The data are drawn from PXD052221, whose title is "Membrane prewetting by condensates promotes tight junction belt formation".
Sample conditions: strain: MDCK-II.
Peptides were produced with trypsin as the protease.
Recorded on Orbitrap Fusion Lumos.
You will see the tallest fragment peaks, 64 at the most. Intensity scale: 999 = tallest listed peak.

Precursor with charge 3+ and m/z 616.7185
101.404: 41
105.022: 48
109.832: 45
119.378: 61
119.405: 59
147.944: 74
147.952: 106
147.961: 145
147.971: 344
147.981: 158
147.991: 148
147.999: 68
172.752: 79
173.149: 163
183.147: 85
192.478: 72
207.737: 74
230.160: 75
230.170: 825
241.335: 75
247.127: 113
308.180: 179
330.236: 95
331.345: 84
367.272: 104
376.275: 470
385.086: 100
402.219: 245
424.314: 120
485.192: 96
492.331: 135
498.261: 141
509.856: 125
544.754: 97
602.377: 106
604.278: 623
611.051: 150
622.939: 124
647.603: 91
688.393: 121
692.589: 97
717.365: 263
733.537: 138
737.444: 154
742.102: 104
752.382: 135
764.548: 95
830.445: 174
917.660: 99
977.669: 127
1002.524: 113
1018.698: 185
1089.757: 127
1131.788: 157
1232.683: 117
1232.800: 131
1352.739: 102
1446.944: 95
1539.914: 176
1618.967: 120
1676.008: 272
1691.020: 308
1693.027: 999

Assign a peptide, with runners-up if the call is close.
{"[+229.1629]-GDSDILTALK[+229.1629]K[+229.1629]": 0.99}

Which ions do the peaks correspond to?
230.170 -> tag ion, 604.278 -> b4, 376.275 -> y1, 717.365 -> b5, 402.219 -> b2, 1018.698 -> y5, 830.445 -> b6, 1131.788 -> y6, 611.051 -> parent-17^3, 733.537 -> y2, 509.856 -> y5^2, 622.939 -> y7^2, 1002.524 -> b8, 367.272 -> y2^2, 917.660 -> y4, 1446.944 -> y9